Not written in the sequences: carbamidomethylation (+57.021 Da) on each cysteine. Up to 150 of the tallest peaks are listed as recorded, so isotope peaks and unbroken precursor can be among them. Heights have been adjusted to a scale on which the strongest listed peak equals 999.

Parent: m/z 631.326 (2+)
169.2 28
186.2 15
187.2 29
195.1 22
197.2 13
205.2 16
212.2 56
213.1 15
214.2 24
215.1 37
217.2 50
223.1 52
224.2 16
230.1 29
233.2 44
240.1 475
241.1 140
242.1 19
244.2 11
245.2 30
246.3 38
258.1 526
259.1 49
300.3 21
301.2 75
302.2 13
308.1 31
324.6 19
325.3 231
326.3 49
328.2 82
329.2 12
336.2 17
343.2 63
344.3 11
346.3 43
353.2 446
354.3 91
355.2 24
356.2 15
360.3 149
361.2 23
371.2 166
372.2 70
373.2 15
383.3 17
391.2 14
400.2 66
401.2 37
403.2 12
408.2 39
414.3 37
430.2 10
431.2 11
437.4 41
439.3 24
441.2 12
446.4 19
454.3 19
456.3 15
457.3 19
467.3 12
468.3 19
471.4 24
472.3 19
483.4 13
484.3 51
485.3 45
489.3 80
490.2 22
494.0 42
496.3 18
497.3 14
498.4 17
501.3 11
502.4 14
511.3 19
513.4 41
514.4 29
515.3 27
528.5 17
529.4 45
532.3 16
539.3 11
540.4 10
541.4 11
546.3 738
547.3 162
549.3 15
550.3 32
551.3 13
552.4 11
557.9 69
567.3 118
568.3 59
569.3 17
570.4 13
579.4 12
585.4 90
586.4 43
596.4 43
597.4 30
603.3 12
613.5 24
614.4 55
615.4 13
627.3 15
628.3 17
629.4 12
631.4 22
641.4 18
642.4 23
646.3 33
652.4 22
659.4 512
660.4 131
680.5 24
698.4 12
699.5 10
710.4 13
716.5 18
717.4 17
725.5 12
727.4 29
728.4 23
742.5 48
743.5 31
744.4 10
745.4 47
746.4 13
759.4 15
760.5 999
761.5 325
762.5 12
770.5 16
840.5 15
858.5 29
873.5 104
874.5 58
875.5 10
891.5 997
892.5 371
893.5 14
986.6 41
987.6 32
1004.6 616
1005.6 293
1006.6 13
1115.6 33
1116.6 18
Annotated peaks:
mz,ion
230.1,a_2
240.1,b_2-H2O
246.3,y_2
258.1,b_2
353.2,b_3-H2O
360.3,y_3
361.2,y_3 iso1
371.2,b_3
471.4,y_4-H2O
484.3,b_4-H2O
489.3,y_4
490.2,y_4 iso1
529.4,y_5-NH3
546.3,y_5
547.3,y_5 iso1
585.4,b_5-H2O
642.4,y_6-NH3
659.4,y_6
660.4,y_6 iso1
742.5,y_7-H2O
745.4,a_7
760.5,y_7
761.5,y_7 iso1
873.5,y_8-H2O
891.5,y_8
892.5,y_8 iso1
986.6,y_9-H2O
1004.6,y_9
1005.6,y_9 iso1
Best match: EQIMTIGENVK (prob. 99%)
Formula: C53H92N14O19S | Calculated mass: 1260.6384 Da | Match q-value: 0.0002 | Precursor neutral mass: 1260.637 Da | Order not fixed by the main ion series: E1-Q2, V10-K11

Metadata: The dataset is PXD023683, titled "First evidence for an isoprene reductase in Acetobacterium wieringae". Experimental condition: organism: enrichment culture (Acetobacterium wieringae and Comamonas sp.); material: cells; medium: H2/bicarbonate minimal medium; treatment: isoprene; time: 10 days. Digestion was done with trypsin. Instrument and fragmentation method: Orbitrap Fusion Lumos, HCD. MS2 resolution: low (0.5 m/z tolerance).